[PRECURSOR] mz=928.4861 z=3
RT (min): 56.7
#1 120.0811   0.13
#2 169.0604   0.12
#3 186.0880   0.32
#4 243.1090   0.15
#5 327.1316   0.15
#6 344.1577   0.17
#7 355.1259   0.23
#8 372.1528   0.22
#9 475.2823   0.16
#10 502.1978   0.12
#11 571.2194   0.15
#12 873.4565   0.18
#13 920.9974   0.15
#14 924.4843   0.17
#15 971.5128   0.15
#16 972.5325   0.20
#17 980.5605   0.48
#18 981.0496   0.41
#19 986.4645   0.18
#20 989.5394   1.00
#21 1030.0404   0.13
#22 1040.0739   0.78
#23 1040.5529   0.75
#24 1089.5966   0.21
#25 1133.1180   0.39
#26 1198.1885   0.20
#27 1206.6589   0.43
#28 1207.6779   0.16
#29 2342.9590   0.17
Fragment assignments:
120.0811 → Imm-F
169.0604 → b2-NH3
186.0880 → b2
243.1090 → b3
344.1577 → a4
355.1259 → b4-NH3
372.1528 → b4
475.2823 → y4
502.1978 → b5-NH3
980.5605 → y8
989.5394 → y17++
1040.0739 → y18++
1089.5966 → y19++
1133.1180 → y20++
1206.6589 → y21++
Proposed sequence: ANGEFSVTPSETVEELIKYTLNKLT
Conf.: 0.90
Chemical formula: C124H199N29O43 | Explained intensity: 61% | Cleavages seen: 9 of 24 | Measured neutral mass: 2782.436 Da

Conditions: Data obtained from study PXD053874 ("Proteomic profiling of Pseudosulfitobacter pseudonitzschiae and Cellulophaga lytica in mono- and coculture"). Species listed for the study: Cellulophaga lytica and Pseudosulfitobacter pseudonitzschiae. The sample: material: cells from agar colonies; medium: RMAR agar (1.2% agar). Digestion: trypsin. Setup: Orbitrap Exploris 480, HCD.